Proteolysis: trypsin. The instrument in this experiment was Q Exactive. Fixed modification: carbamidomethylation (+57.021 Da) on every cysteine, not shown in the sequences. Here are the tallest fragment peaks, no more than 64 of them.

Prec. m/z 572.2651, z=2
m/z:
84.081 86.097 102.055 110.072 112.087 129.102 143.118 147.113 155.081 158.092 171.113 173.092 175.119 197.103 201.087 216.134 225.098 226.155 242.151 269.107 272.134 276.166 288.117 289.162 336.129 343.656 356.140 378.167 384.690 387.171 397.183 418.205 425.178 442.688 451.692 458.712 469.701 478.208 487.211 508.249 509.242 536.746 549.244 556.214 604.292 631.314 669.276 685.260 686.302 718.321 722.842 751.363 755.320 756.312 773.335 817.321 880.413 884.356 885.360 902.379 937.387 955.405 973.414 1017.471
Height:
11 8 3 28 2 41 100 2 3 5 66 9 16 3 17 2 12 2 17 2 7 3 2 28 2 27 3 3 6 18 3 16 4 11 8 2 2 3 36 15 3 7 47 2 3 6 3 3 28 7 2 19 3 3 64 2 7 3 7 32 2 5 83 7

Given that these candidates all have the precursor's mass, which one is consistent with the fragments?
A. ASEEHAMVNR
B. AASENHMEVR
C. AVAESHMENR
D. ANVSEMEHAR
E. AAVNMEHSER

Option C, AVAESHMENR. The counts of b and y ions that match are 5 for A, 2 for B, 15 for C, 2 for D and 5 for E.

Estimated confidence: 99%
What each peak is: 102.06 is Imm-E; 110.07 is Imm-H; 112.09 is Imm-R-NH3; 143.12 is a2; 158.09 is y1-NH3; 171.11 is b2; 173.09 is internal AE-CO; 175.12 is y1; 197.10 is internal SH-CO; 201.09 is internal AE; 225.10 is internal SH; 242.15 is b3; 269.11 is internal HM; 272.13 is y2-NH3; 288.12 is internal AES; 289.16 is y2; 343.66 is y5++; 356.14 is internal SHM; 378.17 is y6-H2O++; 387.17 is y6++; 418.21 is y3; 425.18 is internal AESH; 442.69 is y7-H2O++; 451.69 is y7++; 478.21 is y8-H2O++; 487.21 is y8++; 536.75 is y9++; 549.24 is y4; 669.28 is y5-NH3; 686.30 is y5; 755.32 is y6-H2O; 756.31 is y6-NH3; 773.34 is y6; 885.36 is y7-NH3; 902.38 is y7; 955.41 is y8-H2O; 973.41 is y8